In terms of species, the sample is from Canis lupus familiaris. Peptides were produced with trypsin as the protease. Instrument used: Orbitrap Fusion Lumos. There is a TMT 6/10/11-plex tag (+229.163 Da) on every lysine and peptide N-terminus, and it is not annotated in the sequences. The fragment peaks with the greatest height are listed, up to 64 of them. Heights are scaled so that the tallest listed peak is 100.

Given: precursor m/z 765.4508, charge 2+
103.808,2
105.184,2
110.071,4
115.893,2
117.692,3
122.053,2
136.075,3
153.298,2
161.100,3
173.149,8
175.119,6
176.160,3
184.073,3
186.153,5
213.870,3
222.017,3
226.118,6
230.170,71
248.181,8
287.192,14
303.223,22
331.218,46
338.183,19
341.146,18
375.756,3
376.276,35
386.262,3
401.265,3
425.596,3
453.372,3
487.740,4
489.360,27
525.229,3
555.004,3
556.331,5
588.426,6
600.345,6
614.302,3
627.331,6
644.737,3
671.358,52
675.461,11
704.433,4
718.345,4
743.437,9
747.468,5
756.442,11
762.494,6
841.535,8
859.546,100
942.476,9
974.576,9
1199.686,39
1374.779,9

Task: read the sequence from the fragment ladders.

Given a precursor m/z of 765.4508 and a charge of 2+, the neutral mass equals 1528.887 Da.

y series, read from the C-terminus, starting from water plus a proton (19.018):
y1 376.276: +357.258 = K(+229.16)
y2 489.360: +113.084 = L/I
y3 588.426: +99.066 = V
y4 675.461: +87.035 = S
y5 762.494: +87.033 = S
y6 859.546: +97.052 = P
y7 974.576: +115.030 = D
y9 1199.686: +225.110 = a gap that fits P + Q (order open)
Remainder from the last y ion to MH+: 330.21 = T with the terminal +229.16

b ladder, starting at 1.007 for a proton, read from the N-terminus:
b1 331.218: +330.211 = T with the terminal +229.16
b3 556.331: +225.113 = a gap that fits P + Q (order open)
b4 671.358: +115.027 = D
b? 942.476: +271.118 = a gap that fits D + R (order open)
Gap from the last b ion to MH+ - H2O: 569.41 = an unassigned stretch

Combined: T(225.113 Da)DPSSVLK. These steps give only the mass of each gap. L = Leu or Ile.

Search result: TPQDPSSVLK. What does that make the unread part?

225.113 = PQ (calculated 225.111)
Calculated mass 1528.887 Da; observed 1528.887 Da.

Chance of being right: 0.99
Peak labels:
| m/z | ion |
|---|---|
| 226.118 | int. PQ |
| 230.170 | tag ion |
| 303.223 | a1 |
| 331.218 | b1 |
| 341.146 | int. PQD |
| 376.276 | y1 |
| 489.360 | y2 |
| 525.229 | int. PQDPS |
| 556.331 | b3 |
| 588.426 | y3 |
| 600.345 | y9²⁺ |
| 671.358 | b4 |
| 675.461 | y4 |
| 756.442 | precursor-H2O²⁺ |
| 762.494 | y5 |
| 841.535 | y6-H2O |
| 859.546 | y6 |
| 942.476 | b7 |
| 974.576 | y7 |
| 1199.686 | y9 |